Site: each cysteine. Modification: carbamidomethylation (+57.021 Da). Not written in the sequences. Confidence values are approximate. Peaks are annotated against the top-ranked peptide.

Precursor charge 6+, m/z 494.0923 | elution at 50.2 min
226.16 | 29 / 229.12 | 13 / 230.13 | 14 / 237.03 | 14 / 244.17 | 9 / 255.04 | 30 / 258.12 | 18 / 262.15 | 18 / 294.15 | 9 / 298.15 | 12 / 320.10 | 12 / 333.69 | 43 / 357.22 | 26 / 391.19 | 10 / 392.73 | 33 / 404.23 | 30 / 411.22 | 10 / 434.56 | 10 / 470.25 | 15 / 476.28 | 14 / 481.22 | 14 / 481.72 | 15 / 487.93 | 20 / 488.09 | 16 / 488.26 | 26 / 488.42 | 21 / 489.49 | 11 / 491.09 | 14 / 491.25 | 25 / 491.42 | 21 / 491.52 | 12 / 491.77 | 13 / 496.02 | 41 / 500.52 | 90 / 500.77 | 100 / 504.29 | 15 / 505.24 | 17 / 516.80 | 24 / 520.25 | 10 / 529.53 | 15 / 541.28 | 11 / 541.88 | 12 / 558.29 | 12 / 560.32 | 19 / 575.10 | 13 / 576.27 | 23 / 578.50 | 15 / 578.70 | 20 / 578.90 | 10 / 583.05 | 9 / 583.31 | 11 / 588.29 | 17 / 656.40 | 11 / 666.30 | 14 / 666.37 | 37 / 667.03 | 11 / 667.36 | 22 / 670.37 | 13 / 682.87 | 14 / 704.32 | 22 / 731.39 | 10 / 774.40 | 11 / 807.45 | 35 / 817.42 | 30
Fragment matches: 262.15 (y2); 476.28 (y4); 807.45 (y7); 404.23 (y7^2); 516.80 (y9^2); 560.32 (y10^2); 682.87 (y13^2); 731.39 (y14^2); 487.93 (y14^3); 667.03 (y19^3); 258.12 (b2); 481.22 (b9^2); 357.22 (y3-18); 230.13 (a2); 491.09 (prec-18^6); 491.25 (prec-17^6); 481.72 (b9^2 isotope); 491.42 (prec-17^6 isotope); 667.36 (y19^3 isotope)
Top candidate: AWKGSTTNDPPKQSPGSTSPKPPHTLSR
Match probability: 0.90
Modified residues: none
Theoretical neutral mass: 2958.4948 Da
Mass error: +5.2 ppm
Bond coverage: 9 of 27
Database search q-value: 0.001
Source protein: Ribosomal RNA-processing protein 8 (RRP8, O43159)
Location: 158-185
Protein's organism: Homo sapiens
Order taken from the database: A1-W2, K3-D9, P10-S14, G16-T18, P20-K21, P22-H24, T25-L26, S27-R28

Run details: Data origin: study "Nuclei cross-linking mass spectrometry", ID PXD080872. Biological source: Homo sapiens. Sample details: run type: fraction series; strain: HEK293; material: isolated nuclei; treatment: cross-linked with Azide-A-DSBSO; dose: 4 mM; extract: DBCO-enriched cross-linked peptides. Proteins were proteolysed with trypsin. Run on Orbitrap Exploris 480, fragmented with HCD.